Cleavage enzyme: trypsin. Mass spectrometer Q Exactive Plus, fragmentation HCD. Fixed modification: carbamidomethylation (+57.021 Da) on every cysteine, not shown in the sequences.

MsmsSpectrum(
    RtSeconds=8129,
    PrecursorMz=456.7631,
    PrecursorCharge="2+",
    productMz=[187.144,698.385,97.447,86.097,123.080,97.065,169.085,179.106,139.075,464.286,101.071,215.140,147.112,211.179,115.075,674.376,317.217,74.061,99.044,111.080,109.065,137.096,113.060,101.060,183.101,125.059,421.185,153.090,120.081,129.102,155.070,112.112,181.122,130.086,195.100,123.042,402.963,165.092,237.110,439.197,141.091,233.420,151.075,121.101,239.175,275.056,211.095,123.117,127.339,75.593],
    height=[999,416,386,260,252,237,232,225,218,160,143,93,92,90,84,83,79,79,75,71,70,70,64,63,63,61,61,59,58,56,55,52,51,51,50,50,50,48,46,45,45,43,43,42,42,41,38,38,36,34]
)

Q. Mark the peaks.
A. 74.06 = a1 | 86.10 = immonium L/I | 120.08 = immonium F | 129.10 = y1-18 | 130.09 = y1-17 | 147.11 = y1 | 187.14 = a2 | 215.14 = b2 | 317.22 = y3 | 439.20 = internal SFFG | 464.29 = y4 | 698.39 = y6

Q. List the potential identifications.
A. TLSFFGLK (0.90)

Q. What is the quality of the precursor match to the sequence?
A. Error 0.0 ppm vs. calculated m/z 456.7631.

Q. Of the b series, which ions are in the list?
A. b2.